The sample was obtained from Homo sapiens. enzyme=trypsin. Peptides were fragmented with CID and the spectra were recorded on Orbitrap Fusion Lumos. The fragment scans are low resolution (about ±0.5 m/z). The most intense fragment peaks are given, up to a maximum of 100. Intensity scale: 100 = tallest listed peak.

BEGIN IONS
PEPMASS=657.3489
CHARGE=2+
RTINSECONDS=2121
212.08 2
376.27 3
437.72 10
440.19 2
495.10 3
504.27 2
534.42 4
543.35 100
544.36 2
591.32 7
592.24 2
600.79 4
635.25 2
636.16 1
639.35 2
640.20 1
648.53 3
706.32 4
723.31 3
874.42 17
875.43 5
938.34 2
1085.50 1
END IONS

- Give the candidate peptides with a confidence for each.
  IDPNPADSQK(+229.16) (prob. 0.99)

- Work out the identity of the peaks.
  543.35,y8++
874.42,y6+
437.72,y6++
591.32,y3+
875.43,y6+ isotope
534.42,y8-H2O++
600.79,y9++
723.31,b7+
648.53,p-H2O++
376.27,y1+
212.08,b2-NH3+
592.24,y3+ isotope
440.19,b4+
504.27,y2+
938.34,b9+
1085.50,y8+

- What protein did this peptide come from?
  TIP41-like protein (TIPRL, O75663), residues 258 to 267.

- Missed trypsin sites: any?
  Zero.